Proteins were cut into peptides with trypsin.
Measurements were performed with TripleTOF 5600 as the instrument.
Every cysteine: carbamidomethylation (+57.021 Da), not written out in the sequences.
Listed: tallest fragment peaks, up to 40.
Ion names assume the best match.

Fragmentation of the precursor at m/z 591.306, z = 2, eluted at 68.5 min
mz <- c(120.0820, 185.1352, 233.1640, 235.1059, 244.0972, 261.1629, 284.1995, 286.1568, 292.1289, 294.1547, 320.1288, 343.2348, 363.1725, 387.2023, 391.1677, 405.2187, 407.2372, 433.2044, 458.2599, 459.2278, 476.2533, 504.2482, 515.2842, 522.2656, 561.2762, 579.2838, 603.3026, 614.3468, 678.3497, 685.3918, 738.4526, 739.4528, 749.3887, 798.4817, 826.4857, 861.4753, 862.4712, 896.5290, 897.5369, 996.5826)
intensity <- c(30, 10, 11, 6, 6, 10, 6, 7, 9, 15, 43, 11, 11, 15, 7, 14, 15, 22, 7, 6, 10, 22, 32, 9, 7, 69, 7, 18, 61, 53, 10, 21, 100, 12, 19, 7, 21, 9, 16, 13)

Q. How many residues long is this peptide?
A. It contains 11 residues.

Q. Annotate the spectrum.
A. 407.2372 = y3; 522.2656 = y4; 579.2838 = y5; 678.3497 = y6; 749.3887 = y7; 862.4712 = y8; 320.1288 = b3; 433.2044 = b4; 504.2482 = b5; 603.3026 = b6; 343.2348 = y3-CH4SO; 458.2599 = y4-CH4SO; 515.2842 = y5-CH4SO; 561.2762 = y5-H2O; 685.3918 = y7-CH4SO; 292.1289 = a3; 476.2533 = a5; 233.1640 = internal-FI-CO; 261.1629 = internal-FI; 284.1995 = internal-IAV; 120.0820 = F immonium

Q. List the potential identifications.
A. GDFIAVGDLM[+15.9949]K (high)

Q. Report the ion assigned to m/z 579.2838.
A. The signal at m/z 579.2838 is annotated y5: the last 5 residues (GDLMK), charge 1+.

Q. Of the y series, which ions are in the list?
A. y3, y4, y5, y6, y7 and y8.

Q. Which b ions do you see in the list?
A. b3, b4, b5 and b6.

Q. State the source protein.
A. DNA damage-binding protein 1b (DDB1B, O49552), residues 877 to 887 (not unique: other genes encoding it, 2).